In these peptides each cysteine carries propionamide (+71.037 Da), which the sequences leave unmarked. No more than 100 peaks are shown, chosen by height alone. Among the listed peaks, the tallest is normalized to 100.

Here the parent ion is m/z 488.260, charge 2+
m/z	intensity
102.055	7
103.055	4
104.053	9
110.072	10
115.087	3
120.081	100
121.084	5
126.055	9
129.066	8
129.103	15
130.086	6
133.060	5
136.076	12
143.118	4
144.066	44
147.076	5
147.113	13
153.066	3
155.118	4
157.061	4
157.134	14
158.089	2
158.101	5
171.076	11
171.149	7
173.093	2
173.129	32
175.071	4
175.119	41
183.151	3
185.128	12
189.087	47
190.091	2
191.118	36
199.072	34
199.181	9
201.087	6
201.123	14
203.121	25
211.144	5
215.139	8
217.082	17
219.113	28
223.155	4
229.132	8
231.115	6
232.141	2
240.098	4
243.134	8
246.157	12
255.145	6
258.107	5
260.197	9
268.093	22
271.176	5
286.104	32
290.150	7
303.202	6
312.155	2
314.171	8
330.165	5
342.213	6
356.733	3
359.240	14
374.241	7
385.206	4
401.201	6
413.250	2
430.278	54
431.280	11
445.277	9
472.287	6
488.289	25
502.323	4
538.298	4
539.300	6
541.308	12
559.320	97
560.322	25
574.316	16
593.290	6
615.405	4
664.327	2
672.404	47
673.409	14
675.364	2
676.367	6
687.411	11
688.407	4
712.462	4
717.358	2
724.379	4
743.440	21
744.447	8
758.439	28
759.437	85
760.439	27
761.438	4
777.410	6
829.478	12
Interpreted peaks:
immonium E 102.055
y1+ 175.119
a2+ 189.087
a2+ isotope 190.091
b2-H2O+ 199.072
b2+ 217.082
y2-NH3+ 229.132
y2+ 246.157
b3-H2O+ 286.104
int. SLE-H2O 312.155
int. LEA 314.171
int. SLE 330.165
y3-NH3+ 342.213
y3+ 359.240
int. EALA 385.206
int. SLEA 401.201
y4-NH3+ 413.250
y4+ 430.278
y4+ isotope 431.280
y5-H2O+ 541.308
y5+ 559.320
y5+ isotope 560.322
y6+ 672.404
y6+ isotope 673.409
y7+ 759.437
y7+ isotope 760.439
y7+ 2nd isotope 761.438
Candidate sequences:
1) DTSLEALAR | 99%
Mods: none
Elemental formula: C40H70N12O16
Monoisotopic mass: 974.5033 Da
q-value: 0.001
Observed mass: 974.505 Da
Apparently also in the isolation window: FAALEAAGVK (2+, m/z 488.78): y1+ 147.113, b2+ 219.113, b3+ 290.150, y3+ 303.202, y4+ 374.241, y5+ 445.277, y6+ 574.316, y8+ 758.439, y9+ 829.478

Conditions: Digest: trypsin. MS instrument: Q Exactive.